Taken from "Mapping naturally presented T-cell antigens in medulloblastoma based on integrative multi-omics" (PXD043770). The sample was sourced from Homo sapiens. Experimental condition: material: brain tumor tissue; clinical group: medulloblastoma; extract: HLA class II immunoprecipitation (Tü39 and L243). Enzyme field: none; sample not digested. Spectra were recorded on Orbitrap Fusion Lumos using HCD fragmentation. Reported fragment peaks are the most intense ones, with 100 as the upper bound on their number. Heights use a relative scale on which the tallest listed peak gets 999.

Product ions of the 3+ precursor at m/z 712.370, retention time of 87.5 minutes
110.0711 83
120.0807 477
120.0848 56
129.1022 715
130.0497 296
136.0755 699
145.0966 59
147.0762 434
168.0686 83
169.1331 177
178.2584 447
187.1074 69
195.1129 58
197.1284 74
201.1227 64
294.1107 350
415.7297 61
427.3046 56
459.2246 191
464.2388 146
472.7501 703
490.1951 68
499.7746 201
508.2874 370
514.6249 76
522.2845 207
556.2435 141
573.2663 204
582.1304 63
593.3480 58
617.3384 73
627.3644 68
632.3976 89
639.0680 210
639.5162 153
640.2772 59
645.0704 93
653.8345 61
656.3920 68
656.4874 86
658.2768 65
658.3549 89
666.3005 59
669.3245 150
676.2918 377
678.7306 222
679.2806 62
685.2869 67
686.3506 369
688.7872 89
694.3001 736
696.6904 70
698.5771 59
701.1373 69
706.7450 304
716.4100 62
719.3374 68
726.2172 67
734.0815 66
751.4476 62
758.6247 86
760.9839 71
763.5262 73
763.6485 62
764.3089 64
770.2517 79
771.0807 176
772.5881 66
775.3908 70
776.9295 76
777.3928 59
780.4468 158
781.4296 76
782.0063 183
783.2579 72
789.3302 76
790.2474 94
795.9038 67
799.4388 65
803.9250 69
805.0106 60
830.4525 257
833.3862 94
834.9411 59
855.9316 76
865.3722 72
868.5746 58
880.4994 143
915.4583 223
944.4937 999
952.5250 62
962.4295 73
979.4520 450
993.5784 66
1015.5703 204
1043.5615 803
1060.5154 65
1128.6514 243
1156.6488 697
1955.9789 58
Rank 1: YPRISVNNVLPVFDNLM[Oxidation]Q
Confidence: high
Other possibilities: none
PTMs: oxidation on M17
Formula: C96H151N25O28S
Bonds covered: 8 of 17
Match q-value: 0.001
Stretches of unproven order: Y1-S5, P11-L16
Ions assigned: imm. F = 120.0807, y1-NH3 = 130.0497, imm. Y = 136.0755, y1 = 147.0762, internal PV-CO = 169.1331, internal SV = 187.1074, internal PV = 197.1284, internal IS = 201.1227, y2 = 294.1107, b7++ = 415.7297, internal PVFD = 459.2246, b8-NH3++ = 464.2388, b8++ = 472.7501, internal DNLM[Oxidation] = 490.1951, b9++ = 522.2845, internal PVFDN = 573.2663, b5 = 617.3384, internal PVFDNL = 686.3506, b6 = 716.4100, y6-CH4SO = 719.3374, b7 = 830.4525, y7-NH3 = 865.3722, y8-CH4SO = 915.4583, b8 = 944.4937, y8-NH3 = 962.4295, y8 = 979.4520, a9 = 1015.5703, b9 = 1043.5615, a10 = 1128.6514, b10 = 1156.6488